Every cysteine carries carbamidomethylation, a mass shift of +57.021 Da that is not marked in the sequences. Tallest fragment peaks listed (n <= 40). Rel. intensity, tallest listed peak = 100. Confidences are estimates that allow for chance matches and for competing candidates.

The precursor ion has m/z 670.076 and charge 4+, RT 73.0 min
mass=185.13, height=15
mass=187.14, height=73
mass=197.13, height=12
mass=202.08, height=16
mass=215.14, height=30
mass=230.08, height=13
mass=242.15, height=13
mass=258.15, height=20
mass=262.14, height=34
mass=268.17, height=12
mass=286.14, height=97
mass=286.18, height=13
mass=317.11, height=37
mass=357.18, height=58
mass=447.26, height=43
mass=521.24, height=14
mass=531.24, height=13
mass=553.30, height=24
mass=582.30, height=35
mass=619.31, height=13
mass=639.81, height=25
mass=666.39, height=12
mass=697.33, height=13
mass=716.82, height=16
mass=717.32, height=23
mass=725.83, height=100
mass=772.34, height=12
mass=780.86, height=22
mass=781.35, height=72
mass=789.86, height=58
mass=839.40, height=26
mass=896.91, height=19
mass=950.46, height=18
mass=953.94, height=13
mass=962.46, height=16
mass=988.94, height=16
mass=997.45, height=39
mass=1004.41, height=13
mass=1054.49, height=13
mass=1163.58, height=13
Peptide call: DGLALTLSNDVQGDDGRPAYGDGKDK
Estimated probability: 0.99
Modifications: none
Cleavages seen: 15 of 25
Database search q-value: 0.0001
Order not fixed by the main ion series: D1-L3, L5-L7, G16-R17, P18-Y20, G21-D22, G23-K24, D25-K26
Annotation:
ion	m/z
int. LA	185.13
int. LT-CO	187.14
int. LT-H2O	197.13
int. SN	202.08
int. LT	215.14
int. ND	230.08
int. GLA	242.15
a3	258.15
y2	262.14
int. ALT-H2O	268.17
b3	286.14
int. ALT	286.18
int. SND	317.11
b4	357.18
y4	447.26
b6-H2O	553.30
y11²⁺	582.30
y6	619.31
y12²⁺	639.81
b7-H2O	666.39
y13²⁺	697.33
y14-NH3²⁺	717.32
y14²⁺	725.83
y15-H2O²⁺	780.86
y15-NH3²⁺	781.35
y15²⁺	789.86
y16²⁺	839.40
y17²⁺	896.91
y9	950.46
y18²⁺	953.94
y19-NH3²⁺	988.94
y19²⁺	997.45
y11	1163.58

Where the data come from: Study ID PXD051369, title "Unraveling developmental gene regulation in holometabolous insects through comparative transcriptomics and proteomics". The origin of the sample is Bombyx mori. Sample conditions: material: whole animal; time: pupa, day 3 post-pupation; stage: pupa. Digestion enzyme: trypsin. Precursors were fragmented using HCD; instrument: Orbitrap Exploris 480.